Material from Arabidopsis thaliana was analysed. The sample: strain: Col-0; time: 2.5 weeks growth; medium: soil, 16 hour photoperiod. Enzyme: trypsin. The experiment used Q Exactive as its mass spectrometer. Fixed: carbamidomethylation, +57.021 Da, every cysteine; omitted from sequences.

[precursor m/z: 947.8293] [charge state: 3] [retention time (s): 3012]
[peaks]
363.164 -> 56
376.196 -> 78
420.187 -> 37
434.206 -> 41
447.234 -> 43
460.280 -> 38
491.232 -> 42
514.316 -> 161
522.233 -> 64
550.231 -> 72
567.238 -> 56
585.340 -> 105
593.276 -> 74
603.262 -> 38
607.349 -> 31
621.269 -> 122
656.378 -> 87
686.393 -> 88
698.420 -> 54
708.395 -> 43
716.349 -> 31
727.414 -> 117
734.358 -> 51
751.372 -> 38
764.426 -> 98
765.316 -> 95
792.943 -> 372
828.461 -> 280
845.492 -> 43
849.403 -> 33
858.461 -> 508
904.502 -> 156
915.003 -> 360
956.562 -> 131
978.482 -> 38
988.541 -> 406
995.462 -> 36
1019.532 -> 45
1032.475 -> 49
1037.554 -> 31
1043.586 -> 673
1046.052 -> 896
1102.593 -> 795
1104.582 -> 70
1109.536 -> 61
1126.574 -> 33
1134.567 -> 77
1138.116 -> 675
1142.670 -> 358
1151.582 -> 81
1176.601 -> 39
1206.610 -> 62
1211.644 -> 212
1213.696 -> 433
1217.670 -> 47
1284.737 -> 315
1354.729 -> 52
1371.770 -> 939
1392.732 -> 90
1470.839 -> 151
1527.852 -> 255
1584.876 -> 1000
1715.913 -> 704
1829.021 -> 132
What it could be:
1. GFTNFALDFLMGGVSAAVSKTAAAPIER	99%
Theoretical neutral mass: 2840.4531 Da
Mass error: +4.6 ppm
Share of listed intensity explained: 87%
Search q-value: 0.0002
Observed mass: 2840.466 Da
Order taken from the database: F2-N4, A24-R28
Assignments: 585.340 is y5+, 656.378 is y6+, 727.414 is y7+, 828.461 is y8+, 956.562 is y9+, 1043.586 is y10+, 1142.670 is y11+, 1213.696 is y12+, 607.349 is y12++, 1284.737 is y13+, 1371.770 is y14+, 686.393 is y14++, 1470.839 is y15+, 1527.852 is y16+, 764.426 is y16++, 1584.876 is y17+, 792.943 is y17++, 1715.913 is y18+, 858.461 is y18++, 1829.021 is y19+, 915.003 is y19++, 988.541 is y20++, 1046.052 is y21++, 1102.593 is y22++, 1138.116 is y23++, 1211.644 is y24++, 1392.732 is y27++, 420.187 is b4+, 751.372 is b7+, 1126.574 is b10+, 1354.729 is y14-NH3+, 1037.554 is y21-NH3++, 550.231 is b5-NH3+, 621.269 is b6-NH3+, 734.358 is b7-NH3+, 995.462 is b9-H2O+, 1109.536 is b10-NH3+, 434.206 is int(TNFA)